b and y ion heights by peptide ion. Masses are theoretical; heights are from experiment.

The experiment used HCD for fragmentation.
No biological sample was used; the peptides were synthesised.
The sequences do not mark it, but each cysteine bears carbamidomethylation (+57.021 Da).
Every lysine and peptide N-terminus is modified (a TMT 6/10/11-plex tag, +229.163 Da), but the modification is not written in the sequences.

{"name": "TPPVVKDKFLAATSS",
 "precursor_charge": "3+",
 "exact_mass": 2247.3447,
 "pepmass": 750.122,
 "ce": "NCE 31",
 "peaks": [[193.082,6,"y2"],[294.130,3,"y3"],[331.218,100,"b1"],[365.167,1,"y4"],[540.863,9,"b6^2+"],[549.288,1,"y6"],[598.376,61,"b7^2+"],[624.392,4,"b4"],[696.356,1,"y7"],[723.460,3,"b5"],[763.453,5,"y10^2+"],[777.005,5,"b8^2+"],[850.539,4,"b9^2+"],[862.522,2,"y12^2+"],[907.081,8,"b10^2+"],[911.048,6,"y13^2+"],[942.600,6,"b11^2+"],[959.574,77,"y14^2+"],[978.118,5,"b12^2+"],[1028.642,4,"b13^2+"],[1053.614,14,"y8"],[1168.641,2,"y9"]]}

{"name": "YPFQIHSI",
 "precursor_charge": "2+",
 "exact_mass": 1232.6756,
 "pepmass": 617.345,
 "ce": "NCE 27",
 "peaks": [[110.071,58,"immonium H"],[219.134,5,"y2"],[356.193,51,"y3"],[393.234,18,"b1"],[469.277,6,"y4"],[508.282,100,"b6^2+"],[551.798,81,"b7^2+"],[637.355,8,"b3"],[765.413,41,"b4"],[841.457,6,"y7"],[878.497,81,"b5"],[1015.556,2,"b6"]]}

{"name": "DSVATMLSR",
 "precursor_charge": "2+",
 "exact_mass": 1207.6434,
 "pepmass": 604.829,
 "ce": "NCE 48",
 "peaks": [[175.119,100,"y1"],[262.151,14,"y2"],[345.197,39,"b1"],[375.235,8,"y3"],[432.229,47,"b2"],[506.276,8,"y4"],[531.298,56,"b3"],[602.335,73,"b4"],[607.323,5,"y5"],[678.360,7,"y6"],[703.382,43,"b5"],[834.423,7,"b6"],[864.461,18,"y8"]]}

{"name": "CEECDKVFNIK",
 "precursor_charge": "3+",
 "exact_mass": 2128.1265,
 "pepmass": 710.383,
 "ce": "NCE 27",
 "peaks": [[376.276,16,"y1"],[390.201,5,"b1"],[489.360,5,"y2"],[519.243,5,"b2"],[603.403,21,"y3"],[603.902,100,"y6^2+"],[640.804,11,"b6^2+"],[648.286,5,"b3"],[690.339,32,"b7^2+"],[741.431,11,"y8^2+"],[750.471,16,"y4"],[763.873,16,"b8^2+"],[805.952,11,"y9^2+"],[820.894,11,"b9^2+"],[870.474,5,"y10^2+"],[877.436,11,"b10^2+"],[923.344,32,"b5"]]}

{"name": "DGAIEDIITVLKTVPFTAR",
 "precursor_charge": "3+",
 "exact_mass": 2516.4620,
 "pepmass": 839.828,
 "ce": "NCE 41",
 "peaks": [[175.119,41,"y1"],[345.197,33,"b1"],[402.219,12,"b2"],[473.256,36,"b3"],[586.340,24,"b4"],[591.325,24,"y5"],[631.395,6,"y9^2+"],[690.393,8,"y6"],[715.382,14,"b5"],[791.441,13,"y7"],[830.409,100,"b6"],[864.021,7,"b12^2+"],[943.493,27,"b7"],[1056.578,11,"b8"],[1148.699,6,"y8"],[1157.625,6,"b9"],[1172.182,4,"b18^2+"],[1256.694,4,"b10"],[1261.783,8,"y9"],[1360.851,6,"y10"],[1369.778,4,"b11"],[1461.899,9,"y11"]]}

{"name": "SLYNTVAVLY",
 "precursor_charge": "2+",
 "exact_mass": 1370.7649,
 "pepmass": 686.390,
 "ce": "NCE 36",
 "peaks": [[182.081,9,"y1"],[295.165,14,"y2"],[317.202,3,"b1"],[430.286,13,"b2"],[593.350,24,"b3"],[707.393,43,"b4"],[808.440,100,"b5"],[907.509,42,"b6"],[978.546,91,"b7"],[1077.614,16,"b8"]]}

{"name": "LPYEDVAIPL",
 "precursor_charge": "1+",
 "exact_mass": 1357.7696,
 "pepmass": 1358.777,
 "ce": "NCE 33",
 "peaks": [[229.155,3,"y2"],[343.254,53,"b1"],[440.307,3,"b2"],[603.370,6,"b3"],[732.413,11,"b4"],[847.440,58,"b5"],[946.508,39,"b6"],[1017.545,100,"b7"],[1130.630,42,"b8"]]}

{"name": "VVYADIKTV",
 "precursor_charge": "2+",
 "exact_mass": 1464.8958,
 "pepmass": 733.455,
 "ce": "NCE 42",
 "peaks": [[329.239,100,"b1"],[428.307,54,"b2"],[576.392,26,"y3"],[591.370,27,"b3"],[624.392,8,"b7^2+"],[662.407,13,"b4"],[674.916,2,"b8^2+"],[689.476,35,"y4"],[777.434,72,"b5"],[804.503,10,"y5"],[875.540,11,"y6"],[890.518,11,"b6"],[1038.603,14,"y7"],[1137.672,12,"y8"]]}